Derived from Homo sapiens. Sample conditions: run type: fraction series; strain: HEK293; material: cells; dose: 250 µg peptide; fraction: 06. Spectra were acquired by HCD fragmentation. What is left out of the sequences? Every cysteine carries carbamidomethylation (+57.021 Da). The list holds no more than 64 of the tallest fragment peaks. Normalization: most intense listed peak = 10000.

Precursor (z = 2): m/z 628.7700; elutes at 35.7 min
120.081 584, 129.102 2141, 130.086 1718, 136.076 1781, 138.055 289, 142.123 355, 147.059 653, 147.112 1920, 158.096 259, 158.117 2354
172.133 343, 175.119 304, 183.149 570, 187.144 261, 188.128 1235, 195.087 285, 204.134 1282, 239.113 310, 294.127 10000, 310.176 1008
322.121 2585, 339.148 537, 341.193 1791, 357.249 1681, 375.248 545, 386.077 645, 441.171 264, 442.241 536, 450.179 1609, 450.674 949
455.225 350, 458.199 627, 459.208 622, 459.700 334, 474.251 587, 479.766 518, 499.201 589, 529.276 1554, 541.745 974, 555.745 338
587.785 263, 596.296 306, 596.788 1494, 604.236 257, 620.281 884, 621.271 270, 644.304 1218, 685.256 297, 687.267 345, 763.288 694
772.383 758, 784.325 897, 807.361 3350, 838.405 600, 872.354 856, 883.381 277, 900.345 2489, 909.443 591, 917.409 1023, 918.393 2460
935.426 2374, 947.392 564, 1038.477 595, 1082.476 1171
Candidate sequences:
1) [Carbamyl]-MFQYDSTHGK (99%)
Modifications: carbamylation on the N-terminus
Monoisotopic mass: 1255.5292 Da
Mass error: -3.0 ppm
Cleavages seen: 9 of 9
Protein: Glyceraldehyde-3-phosphate dehydrogenase (GAPDH, P04406)
Residues: 46-55
Taxon: Homo sapiens
Precursor neutral mass: 1255.525 Da
Marked peaks:
mz,ion
147.11,y1
204.13,y2
341.19,y3
442.24,y4
529.28,y5
644.30,y6
807.36,y7
935.43,y8
541.75,y9++
322.12,b2
450.18,b3
129.10,y1-H2O
130.09,y1-NH3
917.41,y8-H2O
918.39,y8-NH3
459.21,y8-H2O++
459.70,y8-NH3++
147.06,a1
294.13,a2
195.09,int(HG)
239.11,int(TH)
441.17,int(DSTH)
120.08,immonium F
136.08,immonium Y